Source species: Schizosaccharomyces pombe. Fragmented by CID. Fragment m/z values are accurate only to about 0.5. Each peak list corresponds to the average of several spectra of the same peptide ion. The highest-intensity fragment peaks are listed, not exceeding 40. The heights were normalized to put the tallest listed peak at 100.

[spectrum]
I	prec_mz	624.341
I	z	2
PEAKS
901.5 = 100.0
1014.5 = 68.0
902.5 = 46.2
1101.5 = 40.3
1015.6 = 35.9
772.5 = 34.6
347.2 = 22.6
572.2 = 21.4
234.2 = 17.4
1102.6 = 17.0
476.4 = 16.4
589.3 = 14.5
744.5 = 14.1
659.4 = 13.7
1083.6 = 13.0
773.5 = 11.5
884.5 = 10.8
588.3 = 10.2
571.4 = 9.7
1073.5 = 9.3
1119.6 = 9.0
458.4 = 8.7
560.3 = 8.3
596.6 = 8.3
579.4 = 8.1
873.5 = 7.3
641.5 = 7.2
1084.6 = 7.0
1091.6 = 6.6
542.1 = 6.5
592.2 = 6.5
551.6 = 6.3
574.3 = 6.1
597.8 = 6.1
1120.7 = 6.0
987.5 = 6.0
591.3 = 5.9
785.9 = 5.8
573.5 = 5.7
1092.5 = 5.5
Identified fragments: y2 at 234.2, y3 at 347.2, y4-H2O at 458.4, y4 at 476.4, y5-H2O at 571.4, b4 at 572.2, y5 at 589.3, b5-H2O at 641.5, b5 at 659.4, a6 at 744.5, b6 at 772.5, b6 isotope at 773.5, a7 at 873.5, b7-NH3 at 884.5, b7 at 901.5, b7 isotope at 902.5, b8 at 1014.5, b8 isotope at 1015.6, y9-H2O or a9 at 1073.5, b9-H2O at 1083.6, y9 at 1091.6, y9 isotope at 1092.5, b9 at 1101.5, b9 isotope at 1102.6
Assignment: RWTQSIELSK
Estimated confidence: 0.99
Modifications: none; Calculated mass: 1246.6670 Da; Explained intensity: 83%; Bond coverage: 7 of 9; Source protein: Probable clathrin heavy chain (chc1, Q10161); Residues: 1515-1524; Protein's organism: Schizosaccharomyces pombe; Stretches of unproven order: W2-Q4